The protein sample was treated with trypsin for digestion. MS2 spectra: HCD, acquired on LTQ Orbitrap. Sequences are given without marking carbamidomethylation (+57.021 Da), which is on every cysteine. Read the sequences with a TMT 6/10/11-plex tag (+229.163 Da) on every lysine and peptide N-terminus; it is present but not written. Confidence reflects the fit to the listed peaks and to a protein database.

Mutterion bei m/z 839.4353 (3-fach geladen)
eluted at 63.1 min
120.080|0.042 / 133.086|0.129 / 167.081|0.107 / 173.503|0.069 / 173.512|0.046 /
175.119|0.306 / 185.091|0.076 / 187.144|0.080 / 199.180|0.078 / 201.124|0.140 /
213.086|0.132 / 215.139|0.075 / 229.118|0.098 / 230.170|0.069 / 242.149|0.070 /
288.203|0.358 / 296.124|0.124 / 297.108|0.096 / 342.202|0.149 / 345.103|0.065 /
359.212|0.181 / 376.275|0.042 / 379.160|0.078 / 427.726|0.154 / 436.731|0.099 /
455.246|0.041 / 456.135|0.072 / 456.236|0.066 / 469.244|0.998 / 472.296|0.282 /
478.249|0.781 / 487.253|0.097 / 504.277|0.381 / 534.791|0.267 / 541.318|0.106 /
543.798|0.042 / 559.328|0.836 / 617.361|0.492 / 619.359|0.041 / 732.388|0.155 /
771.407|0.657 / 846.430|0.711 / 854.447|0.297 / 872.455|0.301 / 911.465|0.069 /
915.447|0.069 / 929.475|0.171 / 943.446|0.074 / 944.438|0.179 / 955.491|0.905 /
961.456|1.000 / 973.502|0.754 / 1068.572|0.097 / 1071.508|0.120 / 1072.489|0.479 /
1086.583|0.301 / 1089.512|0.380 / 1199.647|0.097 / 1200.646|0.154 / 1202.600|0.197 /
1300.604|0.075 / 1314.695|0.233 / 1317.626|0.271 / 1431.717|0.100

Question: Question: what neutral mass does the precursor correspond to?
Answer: 2515.284 Da, calculated as (m/z − 1.00728) × 3.

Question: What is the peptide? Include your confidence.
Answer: EISPDTTLLDLQN[Deamidated]NDISELR (highly likely)

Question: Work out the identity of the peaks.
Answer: {"167.081": "int. SP-H2O", "175.119": "y1", "185.091": "int. SP", "187.144": "int. TL-CO", "201.124": "int. IS", "213.086": "int. PD", "215.139": "int. TL", "229.118": "int. LD", "230.170": "tag ion", "242.149": "int. LQ", "288.203": "y2", "342.202": "int. LLD", "345.103": "int. N[Deamidated]ND", "359.212": "b1", "472.296": "b2", "487.253": "y4-NH3", "504.277": "y4", "541.318": "b3-H2O", "559.328": "b3", "617.361": "y5", "732.388": "y6", "771.407": "b5", "846.430": "y7", "854.447": "b6-H2O", "872.455": "b6", "943.446": "y8-H2O", "944.438": "y8-NH3", "955.491": "b7-H2O", "961.456": "y8", "973.502": "b7", "1068.572": "b8-H2O", "1071.508": "y9-H2O", "1072.489": "y9-NH3", "1086.583": "b8", "1089.512": "y9", "1202.600": "y10", "1300.604": "y11-NH3", "1314.695": "b10", "1317.626": "y11"}

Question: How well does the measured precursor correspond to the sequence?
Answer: The error is -0.6 ppm relative to the theoretical m/z of 839.4358.

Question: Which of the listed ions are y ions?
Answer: y1, y2, y4, y5, y6, y7, y8, y9, y10 and y11.

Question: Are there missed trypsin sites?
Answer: No site was missed.

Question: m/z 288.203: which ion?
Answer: The ion y2 accounts for m/z 288.203: the last 2 residues (LR), charge 1+.